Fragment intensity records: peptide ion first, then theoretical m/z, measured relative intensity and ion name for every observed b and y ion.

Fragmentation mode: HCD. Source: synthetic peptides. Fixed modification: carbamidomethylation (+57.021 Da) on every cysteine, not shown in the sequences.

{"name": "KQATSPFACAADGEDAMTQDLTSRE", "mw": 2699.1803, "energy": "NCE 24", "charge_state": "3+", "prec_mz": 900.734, "mass": [949.458,1080.499,492.241,720.352,848.411,831.436,531.755,516.278,1151.536,391.194,810.852,1266.563,775.333,1062.504,605.325,1133.541,760.399,304.162,991.467,148.060,624.788,429.246], "y": [100,52,50,39,33,26,23,22,22,22,22,20,20,18,17,16,15,14,13,12,11,11], "assignment": ["y8","y9","y4","y6","y7","b8","b10++","b5","y10","y3","b16++","y11","b15++","b10","y5","b11","b7","y2","b9","y1","b12++","b4"]}

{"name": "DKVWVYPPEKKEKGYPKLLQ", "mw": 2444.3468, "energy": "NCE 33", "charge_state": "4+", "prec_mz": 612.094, "mass": [827.980,147.076,628.345,552.322,779.454,244.129,343.198,598.392,529.277,260.160,791.409,909.512,818.477,519.971,606.677,666.406,701.726,959.046,299.700,730.927,373.245,946.572,761.456,1075.615,729.405,602.358,1203.710,396.208,473.790,734.749,543.300,562.307,265.142,444.734,444.606], "y": [100,96,71,65,62,62,53,42,39,30,24,17,10,9,9,8,7,6,6,5,5,5,4,4,3,3,3,3,2,2,1,1,1,1,1], "assignment": ["y14++","y1","b5","y14+++","y13++","b2","b3","y5","b4","y2","b6","y15++","y7","y13+++","y15+++","y11++","y17+++","y16++","y5++","y12++","y3","y8","y6","y9","b18+++","y10++","y10","b6++","y8++","y18+++","b13+++","b14+++","b4++","b7++","y11+++"]}

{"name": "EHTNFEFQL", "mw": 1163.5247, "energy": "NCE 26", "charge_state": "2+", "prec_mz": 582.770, "mass": [758.310,905.379,629.268,1033.437,260.160,132.102,453.193,379.659,267.109,482.199,407.229,368.156,517.222,315.138,536.271], "y": [100,40,22,18,14,14,12,11,6,6,5,3,2,1,1], "assignment": ["b6","b7","b5","b8","y2","y1","b7++","b6++","b2","b4","y3","b3","b8++","b5++","y4"]}

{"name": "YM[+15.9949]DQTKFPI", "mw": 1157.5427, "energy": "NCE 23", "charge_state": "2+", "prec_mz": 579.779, "mass": [229.155,930.403,848.451,514.231,376.223,783.334,311.106,655.239,426.133,605.366,498.247,504.318,554.192,733.424,465.705,995.487,132.102], "y": [100,80,31,25,21,18,17,6,6,5,5,5,4,4,4,3,1], "assignment": ["y2","b7","y7","b8++","y3","b6","b2","b5","b3","y5","y8++","y4","b4","y6","b7++","y8","y1"]}

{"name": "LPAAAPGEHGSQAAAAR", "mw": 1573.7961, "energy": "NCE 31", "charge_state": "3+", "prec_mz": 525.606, "mass": [576.281,682.837,647.318,731.363,731.379,611.800,211.144,434.723,594.294,282.181,175.119,459.267,868.438,587.326,1151.555,424.255,422.719,527.755,353.218,388.230,844.431,707.372,451.230], "y": [100,84,48,39,39,37,13,8,7,6,5,5,4,3,3,3,3,3,3,2,2,2,1], "assignment": ["y12++","y15++","y14++","y16++","y8","y13++","b2","y9++","b13++","b3","y1","y5","y9","y6","y12","b5","b9++","y11++","b4","y4","b9","b8","b10++"]}

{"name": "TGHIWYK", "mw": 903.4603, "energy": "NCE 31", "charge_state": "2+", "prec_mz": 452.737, "mass": [373.703,147.113,296.135,402.214,496.255,609.340,310.176,409.219,595.299,159.076,746.398,758.362,803.420], "y": [100,75,52,50,35,35,34,27,24,18,17,14,11], "assignment": ["y5++","y1","b3","y6++","y3","y4","y2","b4","b5","b2","y5","b6","y6"]}

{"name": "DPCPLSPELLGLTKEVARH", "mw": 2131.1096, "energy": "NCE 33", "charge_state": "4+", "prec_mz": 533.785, "mass": [505.791,156.077,562.333,488.284,618.875,731.922,373.118,683.396,670.286,611.326,583.254,482.283,420.738,896.382,840.469,739.421,470.170,383.215,477.280,370.214,775.438,1010.574,375.224,1009.466,213.087,587.340,412.919,517.295,1123.658,953.553,306.167], "y": [100,72,71,66,56,36,32,31,30,28,28,25,18,17,15,14,14,12,10,9,7,6,6,6,4,3,3,2,2,2,1], "assignment": ["y9++","y1","y10++","y13+++","y11++","y13++","b3","y12++","b6","y5","b5","y4","y7++","b8","y7","y6","b4","y3","y8++","y6++","y14++","y9","y10+++","b9","b2","y16+++","y11+++","y14+++","y10","y8","y5++"]}

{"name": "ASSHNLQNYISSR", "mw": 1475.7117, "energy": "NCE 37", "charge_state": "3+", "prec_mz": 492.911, "mass": [349.183,462.267,175.119,739.373,497.210,625.330,610.294,262.151,852.396,738.353,383.167,159.076], "y": [100,73,42,38,24,22,16,12,11,10,6,5], "assignment": ["y3","y4","y1","y6","b5","y5","b6","y2","b8","b7","b4","b2"]}

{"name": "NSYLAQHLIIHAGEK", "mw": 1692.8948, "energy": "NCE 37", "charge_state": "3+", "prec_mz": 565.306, "mass": [767.441,404.214,654.357,880.525,509.296,541.273,1017.584,665.385,147.113,202.082,333.177,608.844,365.146,746.917,1216.680,790.433], "y": [100,91,83,82,74,71,71,52,51,40,37,36,27,13,8,7], "assignment": ["y7","y4","y6","y8","y9++","y5","y9","y12++","y1","b2","y3","y11++","b3","y13++","y11","y14++"]}

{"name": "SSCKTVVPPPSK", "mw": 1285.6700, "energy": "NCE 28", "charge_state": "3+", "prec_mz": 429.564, "mass": [525.303,428.250,663.313,263.155,331.198,762.381,564.245,147.113,624.372,463.197,175.071,332.160,556.810,214.629,234.145,335.102,312.689,600.326,282.626,381.694,570.790,478.747], "y": [100,49,43,43,14,9,8,6,6,4,4,4,3,3,2,2,2,1,1,1,1,1], "assignment": ["y5","y4","b6","y5++","y3","b7","b5","y1","y6","b4","b2","b6++","y10++","y4++","y2","b3","y6++","y11++","b5++","b7++","b11++","b9++"]}